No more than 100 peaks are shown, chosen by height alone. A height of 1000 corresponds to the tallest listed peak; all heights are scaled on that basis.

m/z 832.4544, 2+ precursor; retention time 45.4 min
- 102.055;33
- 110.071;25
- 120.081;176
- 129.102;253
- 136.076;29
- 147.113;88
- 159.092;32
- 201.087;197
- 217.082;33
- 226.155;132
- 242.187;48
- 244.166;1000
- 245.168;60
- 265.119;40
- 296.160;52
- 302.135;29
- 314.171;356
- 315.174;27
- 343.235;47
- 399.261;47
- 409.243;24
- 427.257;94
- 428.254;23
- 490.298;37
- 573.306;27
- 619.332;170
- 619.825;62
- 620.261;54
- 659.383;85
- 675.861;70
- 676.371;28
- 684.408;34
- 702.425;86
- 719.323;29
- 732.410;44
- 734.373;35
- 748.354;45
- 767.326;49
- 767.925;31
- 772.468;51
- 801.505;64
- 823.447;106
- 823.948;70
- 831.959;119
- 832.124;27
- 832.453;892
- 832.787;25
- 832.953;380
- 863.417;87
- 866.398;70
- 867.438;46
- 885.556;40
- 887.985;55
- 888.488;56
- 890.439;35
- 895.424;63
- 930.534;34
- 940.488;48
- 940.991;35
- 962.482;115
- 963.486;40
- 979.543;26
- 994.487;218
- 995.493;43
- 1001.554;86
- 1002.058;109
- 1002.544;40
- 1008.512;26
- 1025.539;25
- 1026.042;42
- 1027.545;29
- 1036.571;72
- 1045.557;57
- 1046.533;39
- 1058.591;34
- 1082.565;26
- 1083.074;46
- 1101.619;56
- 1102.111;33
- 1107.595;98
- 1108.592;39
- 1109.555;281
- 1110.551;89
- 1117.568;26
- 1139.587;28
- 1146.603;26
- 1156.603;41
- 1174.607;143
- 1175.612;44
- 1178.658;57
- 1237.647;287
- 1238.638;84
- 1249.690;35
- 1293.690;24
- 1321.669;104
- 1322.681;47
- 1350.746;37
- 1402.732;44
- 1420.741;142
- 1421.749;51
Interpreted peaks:
  102.055 a1
  120.081 F immonium
  129.102 y1-H2O
  147.113 y1
  201.087 b2
  226.155 y2-H2O
  242.187 int. IK
  244.166 y2
  245.168 y2 isotope
  296.160 b3-H2O
  314.171 b3
  315.174 b3 isotope
  343.235 y3
  399.261 a4
  409.243 b4-H2O
  427.257 b4
  490.298 y4
  619.332 y10(2+)
  675.861 y11(2+)
  684.408 b6-H2O
  702.425 b6
  732.410 y12(2+)
  734.373 y6
  767.925 y13(2+)
  823.447 p-H2O(2+)
  823.948 p-H2O(2+) isotope
  832.453 p(2+)
  832.953 p(2+) isotope
  863.417 y7
  930.534 b8
  962.482 y8
  963.486 y8 isotope
  1027.545 b9-H2O
  1045.557 b9
  1109.555 y9
  1110.551 y9 isotope
  1146.603 a10
  1156.603 b10-H2O
  1174.607 b10
  1175.612 b10 isotope
  1237.647 y10
  1321.669 b11
  1322.681 b11 isotope
  1350.746 y11
  1402.732 b12-H2O
  1420.741 b12
  1421.749 b12 isotope
Peptide candidates:
  EALIKFVEDEFVPK | very high
Mods: none
Matched intensity: 70%
Cleavages seen: 13 of 13
Species: Cellulophaga lytica
Measured neutral mass: 1662.894 Da

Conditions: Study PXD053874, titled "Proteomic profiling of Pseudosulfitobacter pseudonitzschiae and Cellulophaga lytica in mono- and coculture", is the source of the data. The study's record names Cellulophaga lytica and Pseudosulfitobacter pseudonitzschiae. Recorded for this sample: material: cells from agar colonies; medium: RMAR agar (1.2% agar). The proteins underwent trypsin digestion. Fragmentation by HCD; spectra measured on Orbitrap Exploris 480.